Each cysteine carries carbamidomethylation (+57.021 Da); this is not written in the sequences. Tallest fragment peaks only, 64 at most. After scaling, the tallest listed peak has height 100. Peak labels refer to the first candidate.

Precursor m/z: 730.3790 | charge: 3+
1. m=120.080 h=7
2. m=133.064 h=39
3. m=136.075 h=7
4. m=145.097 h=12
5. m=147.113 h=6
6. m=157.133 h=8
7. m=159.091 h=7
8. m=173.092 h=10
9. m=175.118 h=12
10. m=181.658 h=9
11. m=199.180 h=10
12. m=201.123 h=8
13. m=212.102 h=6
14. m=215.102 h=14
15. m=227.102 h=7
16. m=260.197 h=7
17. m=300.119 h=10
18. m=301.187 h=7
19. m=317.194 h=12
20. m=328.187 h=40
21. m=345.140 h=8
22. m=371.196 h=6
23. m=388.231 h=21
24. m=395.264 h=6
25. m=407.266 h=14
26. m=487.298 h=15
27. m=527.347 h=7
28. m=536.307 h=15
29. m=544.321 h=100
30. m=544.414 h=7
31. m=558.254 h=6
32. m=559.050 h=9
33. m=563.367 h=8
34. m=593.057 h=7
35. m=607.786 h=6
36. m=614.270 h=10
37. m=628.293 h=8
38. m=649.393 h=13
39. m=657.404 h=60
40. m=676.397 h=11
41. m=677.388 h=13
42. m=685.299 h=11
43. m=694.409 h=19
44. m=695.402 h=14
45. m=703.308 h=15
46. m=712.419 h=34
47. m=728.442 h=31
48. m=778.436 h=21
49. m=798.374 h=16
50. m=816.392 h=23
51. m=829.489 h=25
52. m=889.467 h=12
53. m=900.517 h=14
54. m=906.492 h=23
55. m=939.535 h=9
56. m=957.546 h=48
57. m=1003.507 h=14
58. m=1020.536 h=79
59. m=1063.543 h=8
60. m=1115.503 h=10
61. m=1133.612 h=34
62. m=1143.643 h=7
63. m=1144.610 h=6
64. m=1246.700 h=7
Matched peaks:
* 145.097 = a2
* 159.091 = imm(W)
* 173.092 = b2
* 175.118 = y1
* 212.102 = b3-H2O
* 317.194 = y3
* 345.140 = b4
* 388.231 = y4
* 487.298 = y5
* 544.321 = y6
* 657.404 = y7
* 685.299 = b7-H2O
* 703.308 = b7
* 728.442 = y8
* 798.374 = b8-H2O
* 816.392 = b8
* 829.489 = y9
* 900.517 = y10
* 939.535 = y11-H2O
* 957.546 = y11
* 1115.503 = b11-H2O
* 1143.643 = y13
Suggested sequence: TAGDTWAITESVGATALGVAAAR
Confidence: confident, 99%
PTMs: none; Error: +1.3 ppm; Explained intensity: 44%; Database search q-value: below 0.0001; From protein: Putative S-adenosyl-L-methionine-dependent methyltransferase Rv0145 (Rv0145, P9WFJ1); Position in protein: 10-32; Species: Mycobacterium tuberculosis; Precursor neutral mass: 2188.115 Da
Probably co-isolated: VDLLNQEIEFLK/2 at m/z 730.90, with y1 147.113, b2 215.102, y2 260.197, b3 328.187, y3 407.266, y4 536.307, y5 649.393, y6 778.436, y7 906.492, y8 1020.536, y9 1133.612, y10 1246.700

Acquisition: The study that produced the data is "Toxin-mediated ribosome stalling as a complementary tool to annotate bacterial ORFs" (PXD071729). The sample derives from Mycobacterium tuberculosis H37Rv. Cleavage enzyme: trypsin. Data acquired on Orbitrap Eclipse.